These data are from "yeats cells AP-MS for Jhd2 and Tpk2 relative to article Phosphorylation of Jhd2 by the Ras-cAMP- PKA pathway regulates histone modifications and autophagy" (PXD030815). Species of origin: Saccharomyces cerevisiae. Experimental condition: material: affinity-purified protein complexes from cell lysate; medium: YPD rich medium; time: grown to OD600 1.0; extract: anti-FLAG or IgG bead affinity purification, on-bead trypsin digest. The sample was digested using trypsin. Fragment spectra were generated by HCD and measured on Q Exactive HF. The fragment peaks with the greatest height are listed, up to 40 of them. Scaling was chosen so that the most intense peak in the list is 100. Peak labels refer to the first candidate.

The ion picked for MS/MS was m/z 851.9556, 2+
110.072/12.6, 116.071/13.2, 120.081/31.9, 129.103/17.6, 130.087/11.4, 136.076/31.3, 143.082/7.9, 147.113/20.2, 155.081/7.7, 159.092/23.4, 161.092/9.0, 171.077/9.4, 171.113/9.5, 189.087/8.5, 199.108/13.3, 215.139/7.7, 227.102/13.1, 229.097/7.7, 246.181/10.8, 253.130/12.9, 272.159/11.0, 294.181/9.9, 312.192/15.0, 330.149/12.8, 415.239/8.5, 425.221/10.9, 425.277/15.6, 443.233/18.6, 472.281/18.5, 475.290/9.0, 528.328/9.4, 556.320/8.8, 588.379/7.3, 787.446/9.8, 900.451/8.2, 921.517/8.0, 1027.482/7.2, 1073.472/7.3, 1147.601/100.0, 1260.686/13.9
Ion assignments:
- y1, 147.113
- y5, 475.290
- y6, 588.379
- y9, 921.517
- y11, 1147.601
- y12, 1260.686
- b2, 229.097
- b3, 330.149
- b4, 443.233
- b5, 556.320
- y1-18, 129.103
- y1-17, 130.087
- b4-18, 425.221
- a4, 415.239
- int(LG), 171.113
- int(PT), 199.108
- int(TL), 215.139
- int(PE), 227.102
- int(GIT), 272.159
- int(PTL-18), 294.181
- int(PTL), 312.192
- int(PTLL), 425.277
- imm(F), 120.081
Best candidate: MPTLLPEGFELGGITK
Probability correct: 99%
Modified residues: none
Calculated monoisotopic mass: 1701.9011 Da
Backbone bonds with an ion: 8 of 15
Cleavage: one end was not made by the enzyme